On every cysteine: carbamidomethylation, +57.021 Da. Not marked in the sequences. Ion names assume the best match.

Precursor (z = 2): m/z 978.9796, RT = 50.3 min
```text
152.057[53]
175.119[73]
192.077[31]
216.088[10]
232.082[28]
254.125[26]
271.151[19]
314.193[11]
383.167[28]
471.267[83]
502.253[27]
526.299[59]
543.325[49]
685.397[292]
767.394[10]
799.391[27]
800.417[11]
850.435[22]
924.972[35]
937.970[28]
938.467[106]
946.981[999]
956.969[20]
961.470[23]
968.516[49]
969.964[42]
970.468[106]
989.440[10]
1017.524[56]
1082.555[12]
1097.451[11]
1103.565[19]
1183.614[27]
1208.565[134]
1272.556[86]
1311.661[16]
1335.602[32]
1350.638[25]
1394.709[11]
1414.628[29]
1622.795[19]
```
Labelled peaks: 175.12 = y1 +R, 543.33 = y5, 685.40 = y7 +AA, 800.42 = y8 +D, 968.52 = y10 +PA, 1082.56 = y11 +N, 1183.61 = y12 +T, 1311.66 = y14 +GA, 271.15 = b2 +NR, 989.44 = b9, 1272.56 = b12 +PAD, 1414.63 = b14 +AA, 526.30 = y5-NH3, 254.13 = b2-NH3, 383.17 = b3-NH3, 1208.57 = b12-CH4SO, 1350.64 = b14-CH4SO, 946.98 = parent-CH4SO^2, 969.96 = parent-H2O^2, 970.47 = parent-NH3^2
Match: NREVM(ox)GATNPADAAPGTIR
Certainty: confident
Modified residues: oxidation on M5 | Chemical formula: C79H133N27O29S | Monoisotopic mass: 1955.9483 Da | Intensity explained: 76% | Bonds covered: 9 of 18 | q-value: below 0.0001 | Order taken from the database: N1-R2, E3-M5, G6-A7, P10-A11, P15-I18

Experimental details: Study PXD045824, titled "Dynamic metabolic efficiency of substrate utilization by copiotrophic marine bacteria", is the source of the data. The study's record names Alteromonas macleodii and Ruegeria pomeroyi DSS-3. The sample: strain: DSS-3; material: cells; medium: glucose + acetate. Digestion of the proteins employed trypsin. Acquisition was done on Orbitrap Fusion.